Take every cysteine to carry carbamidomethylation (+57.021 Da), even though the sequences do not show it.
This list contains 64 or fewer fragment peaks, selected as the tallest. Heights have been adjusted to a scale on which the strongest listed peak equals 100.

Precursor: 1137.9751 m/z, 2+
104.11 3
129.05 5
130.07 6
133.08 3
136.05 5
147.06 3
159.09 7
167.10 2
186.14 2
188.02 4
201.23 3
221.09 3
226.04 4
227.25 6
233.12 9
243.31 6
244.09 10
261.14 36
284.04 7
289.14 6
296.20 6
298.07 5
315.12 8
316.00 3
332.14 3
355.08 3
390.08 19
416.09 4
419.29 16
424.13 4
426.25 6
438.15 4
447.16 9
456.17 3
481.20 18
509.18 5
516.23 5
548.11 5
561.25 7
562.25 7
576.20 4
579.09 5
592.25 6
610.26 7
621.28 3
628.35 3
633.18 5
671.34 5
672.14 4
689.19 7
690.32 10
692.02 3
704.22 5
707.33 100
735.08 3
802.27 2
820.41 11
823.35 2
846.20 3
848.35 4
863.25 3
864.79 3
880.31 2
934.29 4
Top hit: MEEWGACYNAENIPEGYNK 0.99
Chemical formula: C98H139N25O34S2; Calculated monoisotopic mass: 2273.9358 Da; Mass error: -0.1 ppm; Explained intensity: 59%; Cleavages seen: 11 of 18; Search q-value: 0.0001; Precursor neutral mass: 2273.936 Da; Order not shown by the fragments: M1-E3, C7-N12
Explained peaks:
- y1, 147.06
- y2, 261.14
- y3, 424.13
- y4, 481.20
- y5, 610.26
- y6, 707.33
- y7, 820.41
- b3, 390.08
- b4, 576.20
- b5, 633.18
- b6, 704.22
- y1-18, 129.05
- y1-17, 130.07
- y5-18, 592.25
- y6-17, 690.32
- b7-18, 846.20
- a2, 233.12
- a4, 548.11
- y2-17 or b2-17, 244.09
- immonium Y, 136.05
- immonium W, 159.09

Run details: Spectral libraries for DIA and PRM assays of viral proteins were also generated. Proteins were digested with trypsin. Spectra from Orbitrap Fusion Lumos. Low-resolution MS/MS; allow 0.5 m/z on fragment masses.